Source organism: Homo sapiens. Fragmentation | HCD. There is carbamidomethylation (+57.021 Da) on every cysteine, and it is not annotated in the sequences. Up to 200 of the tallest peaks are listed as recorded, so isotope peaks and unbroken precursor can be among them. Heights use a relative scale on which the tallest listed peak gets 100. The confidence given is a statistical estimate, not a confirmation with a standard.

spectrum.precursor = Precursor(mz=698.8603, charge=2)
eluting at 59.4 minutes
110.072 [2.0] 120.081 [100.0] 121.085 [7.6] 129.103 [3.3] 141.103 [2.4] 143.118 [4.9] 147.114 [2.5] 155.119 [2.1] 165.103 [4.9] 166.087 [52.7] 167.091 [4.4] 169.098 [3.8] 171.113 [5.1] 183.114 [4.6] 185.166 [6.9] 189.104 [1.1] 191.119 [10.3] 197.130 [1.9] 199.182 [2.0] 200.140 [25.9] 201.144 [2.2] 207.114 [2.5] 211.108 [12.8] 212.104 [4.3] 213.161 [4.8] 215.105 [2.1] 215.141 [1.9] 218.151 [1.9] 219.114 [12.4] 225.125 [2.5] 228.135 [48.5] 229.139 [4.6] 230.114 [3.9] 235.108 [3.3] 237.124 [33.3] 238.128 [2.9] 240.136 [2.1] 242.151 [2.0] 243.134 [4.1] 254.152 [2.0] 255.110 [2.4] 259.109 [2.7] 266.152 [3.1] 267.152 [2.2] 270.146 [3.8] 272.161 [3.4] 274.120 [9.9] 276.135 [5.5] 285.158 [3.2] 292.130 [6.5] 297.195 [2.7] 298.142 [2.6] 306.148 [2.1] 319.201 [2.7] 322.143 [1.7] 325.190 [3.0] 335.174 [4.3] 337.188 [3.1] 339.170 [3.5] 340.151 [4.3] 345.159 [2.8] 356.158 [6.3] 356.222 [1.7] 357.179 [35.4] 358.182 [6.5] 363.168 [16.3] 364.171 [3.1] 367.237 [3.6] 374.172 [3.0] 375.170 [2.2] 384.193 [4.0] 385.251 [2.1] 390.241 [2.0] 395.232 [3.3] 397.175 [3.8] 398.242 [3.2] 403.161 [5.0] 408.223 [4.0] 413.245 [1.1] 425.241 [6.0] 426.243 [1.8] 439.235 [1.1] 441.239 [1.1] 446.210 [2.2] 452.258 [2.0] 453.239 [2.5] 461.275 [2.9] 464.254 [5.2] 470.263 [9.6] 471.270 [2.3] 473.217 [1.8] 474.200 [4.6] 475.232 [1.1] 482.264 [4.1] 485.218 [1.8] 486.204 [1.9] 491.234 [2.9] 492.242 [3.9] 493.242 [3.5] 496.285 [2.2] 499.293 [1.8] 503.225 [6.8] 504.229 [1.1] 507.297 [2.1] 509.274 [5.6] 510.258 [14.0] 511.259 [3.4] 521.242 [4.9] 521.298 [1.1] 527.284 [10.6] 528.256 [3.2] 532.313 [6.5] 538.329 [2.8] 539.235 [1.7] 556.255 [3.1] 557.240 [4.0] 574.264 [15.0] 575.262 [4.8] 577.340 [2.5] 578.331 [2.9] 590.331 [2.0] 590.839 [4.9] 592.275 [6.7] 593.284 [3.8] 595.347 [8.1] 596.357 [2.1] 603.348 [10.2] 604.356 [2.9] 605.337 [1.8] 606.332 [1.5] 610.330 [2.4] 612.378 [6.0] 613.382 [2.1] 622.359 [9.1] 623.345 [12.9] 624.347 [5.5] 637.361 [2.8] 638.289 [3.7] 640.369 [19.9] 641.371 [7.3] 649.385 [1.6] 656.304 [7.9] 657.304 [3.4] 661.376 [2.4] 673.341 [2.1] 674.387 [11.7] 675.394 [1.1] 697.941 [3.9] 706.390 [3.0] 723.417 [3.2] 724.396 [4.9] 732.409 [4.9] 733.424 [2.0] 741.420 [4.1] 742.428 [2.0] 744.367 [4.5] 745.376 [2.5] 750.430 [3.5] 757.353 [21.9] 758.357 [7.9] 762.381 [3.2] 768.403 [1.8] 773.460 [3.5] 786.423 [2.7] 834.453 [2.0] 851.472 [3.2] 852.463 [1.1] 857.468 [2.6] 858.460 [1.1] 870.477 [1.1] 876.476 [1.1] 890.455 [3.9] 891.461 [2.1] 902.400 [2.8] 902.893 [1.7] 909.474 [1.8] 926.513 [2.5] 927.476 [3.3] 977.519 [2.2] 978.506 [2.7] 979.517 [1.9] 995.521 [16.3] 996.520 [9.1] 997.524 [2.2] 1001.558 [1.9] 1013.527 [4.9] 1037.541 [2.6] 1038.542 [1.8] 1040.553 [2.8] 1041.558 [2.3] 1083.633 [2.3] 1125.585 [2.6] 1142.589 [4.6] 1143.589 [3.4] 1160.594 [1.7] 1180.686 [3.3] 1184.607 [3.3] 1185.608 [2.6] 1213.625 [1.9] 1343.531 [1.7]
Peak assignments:
y1	166.087
y2	237.124
y3	384.193
y6	656.304
y7	757.353
y10	1040.553
b2	228.135
b3	357.179
b4	470.263
b5	527.284
b6	640.369
b7	741.420
b10	1013.527
b11	1160.594
y2-H2O	219.114
b2-NH3	211.108
b3-H2O	339.170
b3-NH3	340.151
b4-NH3	453.239
b5-H2O	509.274
b5-NH3	510.258
b6-H2O	622.359
b6-NH3	623.345
b7-NH3	724.396
b8-H2O	851.472
b9-NH3	909.474
b10-H2O	995.521
b11-H2O	1142.589
b12-H2O	1213.625
a2	200.140
a5	499.293
a6	612.378
int LG-CO	143.118
int LG	171.113
int LT-H2O	197.130
int SF-CO	207.114
int TQ-H2O	212.104
int LT	215.141
int LE-H2O	225.125
int TQ	230.114
int SF	235.108
int LE	243.134
int GLT-H2O	254.152
int GLT	272.161
int GSF-H2O	274.120
int GSF	292.130
int SFA	306.148
int LEL	356.222
int GSFA	363.168
F immonium	120.081
F immonium 13C	121.085
y1 13C	167.091
a2 13C	201.144
b2 13C	229.139
y2 13C	238.128
b3 13C	358.182
int GSFA 13C	364.171
b4 13C	471.270
b5-NH3 13C	511.259
a6 13C	613.382
b6-NH3 13C	624.347
b6 13C	641.371
y6 13C	657.304
b7 13C	742.428
y7 13C	758.357
b10-H2O 13C	996.520
b10-H2O 13C2	997.524
y10 13C	1041.558
b11-H2O 13C	1143.589
ID: NLELGLTQGSFAF
Assignment confidence: 99%
Not ruled out: none close
Modified residues: none; Elemental formula: C64H97N15O20; Precursor error: +1.9 ppm; Bond coverage: 9 of 12; Organism: Homo sapiens; Observed mass: 1395.706 Da; Order not shown by the fragments: N1-L2, Q8-S10